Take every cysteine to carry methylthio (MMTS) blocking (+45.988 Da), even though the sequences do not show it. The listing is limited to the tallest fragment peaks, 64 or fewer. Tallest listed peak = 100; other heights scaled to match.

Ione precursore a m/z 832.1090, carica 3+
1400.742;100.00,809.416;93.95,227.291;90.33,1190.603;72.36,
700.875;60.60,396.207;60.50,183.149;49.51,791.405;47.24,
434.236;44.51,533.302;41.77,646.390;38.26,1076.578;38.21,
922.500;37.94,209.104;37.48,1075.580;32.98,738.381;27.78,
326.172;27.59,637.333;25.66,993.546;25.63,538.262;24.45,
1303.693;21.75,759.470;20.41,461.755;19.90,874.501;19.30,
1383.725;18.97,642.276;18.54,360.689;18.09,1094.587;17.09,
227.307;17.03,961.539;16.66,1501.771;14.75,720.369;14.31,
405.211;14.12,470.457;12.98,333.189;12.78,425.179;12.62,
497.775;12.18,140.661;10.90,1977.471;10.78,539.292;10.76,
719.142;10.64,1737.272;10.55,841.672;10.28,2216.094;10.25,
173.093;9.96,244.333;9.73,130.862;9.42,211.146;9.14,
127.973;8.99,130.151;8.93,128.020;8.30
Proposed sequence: AHTDIVTAIATPIDNSDIIVTASR
Estimated confidence: very high
PTMs: none; Molecular formula: C107H180N30O38; Matched intensity: 81%; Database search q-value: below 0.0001; Residues whose order the peaks leave open: A1-H2, T3-D4, A22-R24
Annotation: 173.093 is int. TA | 183.149 is int. PI-CO | 209.104 is b2 | 211.146 is int. PI | 326.172 is int. PID | 333.189 is y3 | 360.689 is b7-H2O++ | 396.207 is b8-H2O++ | 405.211 is b8++ | 425.179 is b4 | 434.236 is y4 | 461.755 is b9++ | 533.302 is y5 | 538.262 is b5 | 637.333 is b6 | 642.276 is int. PIDNSD | 646.390 is y6 | 700.875 is y13++ | 720.369 is b7-H2O | 738.381 is b7 | 759.470 is y7 | 791.405 is b8-H2O | 809.416 is b8 | 874.501 is y8 | 922.500 is b9 | 961.539 is y9 | 993.546 is b10 | 1075.580 is y10 | 1076.578 is b11-H2O | 1094.587 is b11 | 1190.603 is y11 | 1303.693 is y12 | 1383.725 is y13-NH3 | 1400.742 is y13

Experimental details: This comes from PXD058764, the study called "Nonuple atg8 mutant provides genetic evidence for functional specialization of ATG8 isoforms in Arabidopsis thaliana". Origin (species): Arabidopsis thaliana. Experimental condition: strain: Col-0; material: seedlings, 7-day-old; extract: streptavidin pull-down of biotinylated proteins, on-bead trypsin digest. The digesting enzyme was trypsin. How were the spectra acquired? On Orbitrap Exploris 480, using HCD.